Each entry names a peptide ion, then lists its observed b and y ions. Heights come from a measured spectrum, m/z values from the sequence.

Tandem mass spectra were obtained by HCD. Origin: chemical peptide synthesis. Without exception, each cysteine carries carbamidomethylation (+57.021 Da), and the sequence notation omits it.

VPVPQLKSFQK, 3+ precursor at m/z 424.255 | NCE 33
147.1128 8 y1
197.1284 20 b2
275.1714 2 y2
296.1969 1 b3
319.1870 1 y5(2+)
375.7291 1 y6(2+)
422.2398 4 y3
439.7584 3 y7(2+)
488.2847 100 y8(2+)
509.2718 11 y4
521.3082 1 b5
537.8190 7 y9(2+)
586.3453 1 y10(2+)
634.3923 1 b6
637.3668 8 y5
750.4509 13 y6
878.5094 5 y7
975.5622 17 y8
1074.6306 1 y9

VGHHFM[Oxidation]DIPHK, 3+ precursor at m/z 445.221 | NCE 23
147.1128 20 y1
157.0972 9 b2
247.6579 3 y4(2+)
284.1717 3 y2
289.6453 4 b5(2+)
294.1561 6 b3
363.1630 12 b6(2+)
381.2245 29 y3
420.6765 24 b7(2+)
431.2150 14 b4
452.2233 17 y7(2+)
477.2185 14 b8(2+)
494.3085 7 y4
520.7527 18 y8(2+)
525.7449 4 b9(2+)
578.2834 3 b5
589.2822 34 y9(2+)
594.2744 22 b10(2+)
617.7929 100 y10(2+)
756.3709 4 y6
840.3458 7 b7
903.4393 2 y7
953.4298 9 b8
1040.4982 2 y8

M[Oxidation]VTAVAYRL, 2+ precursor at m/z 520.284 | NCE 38
132.1019 2 y1
247.1111 27 b2
288.2030 5 y2
348.1588 9 b3
419.1959 2 b4
451.2664 10 y3
522.3035 36 y4
621.3719 33 y5
692.4090 44 y6
793.4567 100 y7
892.5251 11 y8

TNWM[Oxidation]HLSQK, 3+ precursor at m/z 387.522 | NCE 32
147.1128 78 y1
216.0979 69 b2
275.1714 9 y2
306.6768 26 y5(2+)
362.2034 100 y3
380.1945 26 y6(2+)
402.1772 5 b3
473.2342 18 y7(2+)
475.2875 56 y4
530.2557 7 y8(2+)
612.3464 85 y5
759.3818 31 y6

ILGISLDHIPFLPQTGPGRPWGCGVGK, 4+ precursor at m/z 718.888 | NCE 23
147.1128 4 y1
204.1343 2 y2
227.1754 59 b2
284.1969 13 b3
397.2809 6 b4
425.2451 5 b8(2+)
481.7871 9 b9(2+)
518.5929 100 y15(3+)
537.2691 1 y10(2+)
556.2876 7 y16(3+)
585.7955 6 y11(2+)
603.8477 13 b11(2+)
614.3062 10 y12(2+)
637.6613 17 y18(3+)
660.3897 12 b12(2+)
664.8300 13 y13(2+)
675.3560 3 y19(3+)
728.8593 6 y14(2+)
759.3846 4 y21(3+)
777.3857 64 y15(2+)
797.0793 2 y22(3+)
826.0900 20 y23(3+)
833.9277 4 y16(2+)
849.4828 8 b8
882.7918 91 y25(3+)
907.4620 3 y17(2+)
920.4865 14 y26(3+)
955.9883 21 y18(2+)
962.5670 10 b9
1206.6881 7 b11
1319.7722 14 b12

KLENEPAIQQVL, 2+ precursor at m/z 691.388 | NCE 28
132.1019 8 y1
231.1703 29 y2
242.1863 3 b2
356.1872 10 b6(2+)
359.2289 14 y3
371.2289 5 b3
391.7058 7 b7(2+)
448.2478 17 b8(2+)
485.2718 4 b4
487.2875 9 y4
512.2771 32 b9(2+)
576.3064 65 b10(2+)
614.3144 32 b5
625.8406 33 b11(2+)
711.3672 3 b6
768.4614 9 y7
782.4043 60 b7
895.4883 100 b8
1023.5469 54 b9
1151.6055 45 b10

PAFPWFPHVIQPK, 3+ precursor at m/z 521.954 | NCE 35
147.1128 26 y1
169.0972 100 b2
244.1656 56 y2
316.1656 27 b3
361.2214 21 y6(2+)
372.2242 7 y3
409.7478 36 y7(2+)
413.2183 5 b4
483.2820 8 y8(2+)
485.3082 12 y4
490.7425 5 b8(2+)
576.3217 14 y9(2+)
584.3766 18 y5
624.8480 64 y10(2+)
698.3823 20 y11(2+)
721.4355 13 y6
746.3661 10 b6
818.4883 80 y7
965.5567 24 y8
1151.6360 13 y9
1248.6888 6 y10